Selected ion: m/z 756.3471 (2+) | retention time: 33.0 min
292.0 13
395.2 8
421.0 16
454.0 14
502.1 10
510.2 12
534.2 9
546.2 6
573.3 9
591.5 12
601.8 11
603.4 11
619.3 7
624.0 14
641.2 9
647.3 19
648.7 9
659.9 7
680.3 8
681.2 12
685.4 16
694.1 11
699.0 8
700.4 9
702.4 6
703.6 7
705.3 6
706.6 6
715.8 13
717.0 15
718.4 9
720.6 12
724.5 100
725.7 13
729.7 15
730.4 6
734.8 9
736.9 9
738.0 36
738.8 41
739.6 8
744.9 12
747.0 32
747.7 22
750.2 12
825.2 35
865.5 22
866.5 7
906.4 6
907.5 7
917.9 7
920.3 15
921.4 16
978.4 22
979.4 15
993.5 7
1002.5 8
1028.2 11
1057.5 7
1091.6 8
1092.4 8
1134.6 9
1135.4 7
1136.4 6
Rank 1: M[Dioxidation]QELLM[Oxidation]AHDFTK
ID confidence: 90%
Mods: dioxidation on M1 and oxidation on M6 | Formula: C64H102N16O22S2 | Theoretical neutral mass: 1510.6796 Da | Precursor mass error: +0.0 ppm | Bond coverage: 6 of 11 | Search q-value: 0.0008 | Protein: EH domain-containing protein 2 (EHD2, Q9NZN4) | Protein positions: 359-370 | Taxon: Homo sapiens | Precursor neutral mass: 1510.680 Da | Order not shown by the fragments: M1-Q2, L5-M6, A7-H8, F10-K12
Peak identities:
* 292.0 = b2
* 395.2 = y3
* 421.0 = b3
* 510.2 = y4
* 534.2 = b4
* 546.2 = y9++
* 619.3 = a5
* 647.3 = b5 or y5
* 700.4 = y6-H2O
* 718.4 = y6
* 747.0 = p-H2O++
* 865.5 = y7 or b7
* 978.4 = y8
* 979.4 = y8 13C
* 1002.5 = b8
* 1091.6 = y9

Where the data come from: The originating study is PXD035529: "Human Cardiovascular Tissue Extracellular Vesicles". Sample details: organism: Homo sapiens; material: carotid artery tissue extracellular vesicles. The protein sample was treated with trypsin for digestion. MS instrument: Orbitrap Fusion Lumos | fragmentation: CID. Low-resolution MS/MS; allow 0.5 m/z on fragment masses.